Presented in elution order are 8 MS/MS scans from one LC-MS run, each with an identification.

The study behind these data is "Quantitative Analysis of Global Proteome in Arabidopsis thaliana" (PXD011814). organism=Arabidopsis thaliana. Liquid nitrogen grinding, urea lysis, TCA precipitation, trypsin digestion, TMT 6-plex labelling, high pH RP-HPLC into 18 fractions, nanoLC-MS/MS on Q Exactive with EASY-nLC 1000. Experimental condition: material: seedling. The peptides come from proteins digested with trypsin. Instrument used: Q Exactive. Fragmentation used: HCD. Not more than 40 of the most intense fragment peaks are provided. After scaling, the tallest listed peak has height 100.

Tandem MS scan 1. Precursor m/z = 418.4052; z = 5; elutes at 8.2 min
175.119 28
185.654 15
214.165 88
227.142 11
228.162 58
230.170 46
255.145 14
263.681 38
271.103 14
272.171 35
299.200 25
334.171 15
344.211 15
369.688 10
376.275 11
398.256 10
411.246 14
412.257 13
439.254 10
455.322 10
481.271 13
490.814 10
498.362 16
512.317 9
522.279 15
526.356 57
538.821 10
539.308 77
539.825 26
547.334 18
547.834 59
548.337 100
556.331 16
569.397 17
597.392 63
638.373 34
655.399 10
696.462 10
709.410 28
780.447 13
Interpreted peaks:
y2 271.103
b1 344.211
b2 481.271
b4²⁺ 334.171
b5²⁺ 369.688
tag ion 230.170
Call: (tmt)-NHEGALHLNHAEQHHD [0.90]
Mass error: +0.6 ppm

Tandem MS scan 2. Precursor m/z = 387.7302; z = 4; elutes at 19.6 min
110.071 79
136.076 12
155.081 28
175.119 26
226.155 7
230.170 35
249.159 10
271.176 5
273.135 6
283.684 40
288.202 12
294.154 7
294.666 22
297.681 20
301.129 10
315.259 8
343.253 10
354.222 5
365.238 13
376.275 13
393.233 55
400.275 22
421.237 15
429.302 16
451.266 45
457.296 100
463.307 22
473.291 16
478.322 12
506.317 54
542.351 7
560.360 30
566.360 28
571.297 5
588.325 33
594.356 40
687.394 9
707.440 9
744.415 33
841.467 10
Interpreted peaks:
y1 175.119
y2 288.202
y3 451.266
y4 588.325
y4²⁺ 294.666
y5 687.394
y6 744.415
y7 841.467
y7²⁺ 421.237
b1 343.253
b2 400.275
b3 457.296
b4 594.356
b4²⁺ 297.681
b5 707.440
b5²⁺ 354.222
y2-NH3 271.176
y4-NH3 571.297
a1 315.259
a3 429.302
a4 566.360
internal-PG 155.081
internal-HY-CO 273.135
internal-GVH 294.154
internal-HY 301.129
imm H 110.071
imm Y 136.076
tag ion 230.170
Call: (tmt)-IGGHLPGVHYIR [0.99]
Mass error: -1.2 ppm

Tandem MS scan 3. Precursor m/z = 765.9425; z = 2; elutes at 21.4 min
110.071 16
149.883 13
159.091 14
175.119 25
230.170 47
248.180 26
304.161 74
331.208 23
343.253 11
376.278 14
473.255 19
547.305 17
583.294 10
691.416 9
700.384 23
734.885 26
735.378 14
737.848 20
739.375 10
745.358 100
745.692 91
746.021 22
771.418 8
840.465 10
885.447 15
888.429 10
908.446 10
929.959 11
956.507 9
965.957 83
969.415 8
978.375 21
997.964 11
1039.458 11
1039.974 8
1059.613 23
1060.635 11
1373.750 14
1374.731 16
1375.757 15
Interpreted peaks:
y1 376.278
y4 691.416
b1 343.253
b6 840.465
tag ion 230.170
Call: (tmt)-IEGPVDSEVK(tmt) [0.90]
Mass error: -0.1 ppm

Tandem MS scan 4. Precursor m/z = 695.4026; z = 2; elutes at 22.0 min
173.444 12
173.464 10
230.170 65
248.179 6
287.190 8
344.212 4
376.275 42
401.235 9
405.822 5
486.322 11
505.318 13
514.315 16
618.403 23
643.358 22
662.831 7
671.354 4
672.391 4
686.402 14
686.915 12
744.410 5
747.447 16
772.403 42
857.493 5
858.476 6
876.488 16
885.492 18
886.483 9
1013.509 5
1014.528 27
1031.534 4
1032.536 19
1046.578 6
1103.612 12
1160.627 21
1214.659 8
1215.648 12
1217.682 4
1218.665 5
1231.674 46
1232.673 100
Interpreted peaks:
y1 376.275
y2 505.318
y3 618.403
y4 747.447
y5 876.488
y7 1046.578
y8 1103.612
b1 287.190
b2 344.212
b3 401.235
b4 514.315
b5 643.358
b6 772.403
b7 885.492
b8 1014.528
y5-H2O 858.476
a4 486.322
a6 744.410
a7 857.493
parent-H2O²⁺ 686.402
tag ion 230.170
Call: (tmt)-GGGIEELEK(tmt) [0.99]
Mass error: -0.7 ppm

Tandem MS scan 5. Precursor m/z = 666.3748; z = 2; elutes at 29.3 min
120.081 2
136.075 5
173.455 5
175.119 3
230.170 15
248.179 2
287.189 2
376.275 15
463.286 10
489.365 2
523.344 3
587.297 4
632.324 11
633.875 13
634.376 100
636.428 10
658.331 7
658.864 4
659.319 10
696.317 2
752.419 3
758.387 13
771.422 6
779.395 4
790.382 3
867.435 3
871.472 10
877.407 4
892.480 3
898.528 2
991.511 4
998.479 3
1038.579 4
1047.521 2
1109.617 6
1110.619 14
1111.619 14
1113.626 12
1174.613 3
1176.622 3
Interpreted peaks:
y1 376.275
y2 489.365
y3 636.428
y5 898.528
b1 287.189
b4 696.317
b4-CH4SO 632.324
b5-CH4SO 779.395
b6-CH4SO 892.480
parent-CH4SO²⁺ 634.376
imm F 120.081
tag ion 230.170
Call: (tmt)-GM(ox)FDFLK(tmt) [0.90]
Mass error: -0.8 ppm

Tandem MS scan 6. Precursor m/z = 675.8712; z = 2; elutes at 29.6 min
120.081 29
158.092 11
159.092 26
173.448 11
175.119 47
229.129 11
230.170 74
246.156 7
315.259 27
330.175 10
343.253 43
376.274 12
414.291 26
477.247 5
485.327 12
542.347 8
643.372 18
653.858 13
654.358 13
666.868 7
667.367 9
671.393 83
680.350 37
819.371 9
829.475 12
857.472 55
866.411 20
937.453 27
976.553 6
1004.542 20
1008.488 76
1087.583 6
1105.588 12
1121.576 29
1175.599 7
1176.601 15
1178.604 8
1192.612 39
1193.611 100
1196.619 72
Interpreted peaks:
y1 175.119
y2 246.156
y5 680.350
y7 866.411
y8 937.453
y9 1008.488
b1 343.253
b2 414.291
b3 485.327
b4 542.347
b5 671.393
b6 857.472
b7 1004.542
b8 1105.588
y1-NH3 158.092
y2-NH3 229.129
y3-NH3 330.175
y4-NH3 477.247
b8-H2O 1087.583
a1 315.259
a6 829.475
parent-H2O²⁺ 666.868
imm F 120.081
imm W 159.092
tag ion 230.170
parent-H2O²⁺ isotope 667.367
Call: (tmt)-LAAGEWFTAR [0.99]
Mass error: -1.2 ppm

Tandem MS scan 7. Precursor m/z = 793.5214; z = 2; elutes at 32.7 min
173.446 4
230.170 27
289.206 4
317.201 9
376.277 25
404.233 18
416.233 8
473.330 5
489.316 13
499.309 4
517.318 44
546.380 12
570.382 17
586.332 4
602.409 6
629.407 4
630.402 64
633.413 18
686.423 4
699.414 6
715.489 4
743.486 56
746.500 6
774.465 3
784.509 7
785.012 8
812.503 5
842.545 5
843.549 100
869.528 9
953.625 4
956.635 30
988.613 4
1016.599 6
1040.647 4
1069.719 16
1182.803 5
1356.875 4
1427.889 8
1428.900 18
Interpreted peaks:
y1 376.277
y3 546.380
y4 633.413
y5 746.500
y6 843.549
y7 956.635
y8 1069.719
y9 1182.803
b1 317.201
b2 404.233
b3 517.318
b4 630.402
b5 743.486
b7 953.625
b8 1040.647
b3-H2O 499.309
a1 289.206
a4 602.409
a5 715.489
parent-H2O²⁺ 784.509
parent-NH3²⁺ 785.012
tag ion 230.170
Call: (tmt)-SSIILPLSGLK(tmt) [0.99]
Mass error: +3.9 ppm
Apparently also in the isolation window: (tmt)-ADLGLLGFPPK(tmt)/2 at m/z 793.49, with b2 416.233, y2 473.330, y3 570.382, b6 812.503, b7 869.528, b8 1016.599

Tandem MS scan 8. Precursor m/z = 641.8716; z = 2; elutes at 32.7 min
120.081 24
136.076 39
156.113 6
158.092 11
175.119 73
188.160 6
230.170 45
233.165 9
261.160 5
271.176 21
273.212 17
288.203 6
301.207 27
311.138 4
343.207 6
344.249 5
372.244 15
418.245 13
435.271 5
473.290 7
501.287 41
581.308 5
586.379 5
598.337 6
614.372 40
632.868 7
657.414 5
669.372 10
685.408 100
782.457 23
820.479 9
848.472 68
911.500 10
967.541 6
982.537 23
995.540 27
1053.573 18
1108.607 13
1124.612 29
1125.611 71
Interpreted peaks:
y1 175.119
y2 288.203
y3 435.271
y4 598.337
y5 669.372
y6 782.457
y7 911.500
y8 982.537
b1 301.207
b2 372.244
b3 501.287
b4 614.372
b5 685.408
b6 848.472
b7 995.540
y1-NH3 158.092
y2-NH3 271.176
y3-NH3 418.245
y4-NH3 581.308
a1 273.212
a2 344.249
a3 473.290
a4 586.379
a5 657.414
a6 820.479
a7 967.541
parent-H2O²⁺ 632.868
internal-FL-CO 233.165
internal-FL 261.160
internal-YF 311.138
imm F 120.081
imm Y 136.076
tag ion 230.170
Call: (tmt)-AAELAYFLR [0.99]
Mass error: +0.2 ppm